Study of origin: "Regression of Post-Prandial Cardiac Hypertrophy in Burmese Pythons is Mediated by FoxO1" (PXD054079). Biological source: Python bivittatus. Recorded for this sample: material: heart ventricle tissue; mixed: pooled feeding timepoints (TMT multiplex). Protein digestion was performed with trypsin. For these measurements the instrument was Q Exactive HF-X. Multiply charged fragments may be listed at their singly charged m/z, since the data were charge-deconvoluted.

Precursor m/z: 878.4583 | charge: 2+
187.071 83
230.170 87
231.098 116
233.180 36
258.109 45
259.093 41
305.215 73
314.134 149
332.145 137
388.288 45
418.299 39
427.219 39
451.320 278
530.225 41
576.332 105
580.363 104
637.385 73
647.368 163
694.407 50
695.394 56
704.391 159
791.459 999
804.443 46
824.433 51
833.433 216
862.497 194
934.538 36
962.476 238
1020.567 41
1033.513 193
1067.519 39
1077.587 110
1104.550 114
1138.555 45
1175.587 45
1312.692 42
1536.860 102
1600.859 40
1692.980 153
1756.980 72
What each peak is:
ion	m/z
y1	451.320
y2	580.363
y3	637.385
y4	694.407
y5	791.459
y6	862.497
y8	1020.567
y9	1077.587
b2	231.098
b3	332.145
b3-H2O	314.134
b4-H2O	427.219
internal GE	187.071
cleaved tag	305.215
Best hit: TETISFGSAAPGGEK[+304.2071]
ID confidence: 0.99
Monoisotopic mass: 1754.9011 Da | Explained intensity: 52% | Bonds covered: 10 of 14 | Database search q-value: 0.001 | Protein: Band 4.1-like protein 3 isoform X1 (EPB41L3, A0A9F5MRV5) | Location: 1076-1090 | Stretches of unproven order: T1-E2, I4-F6, S8-A9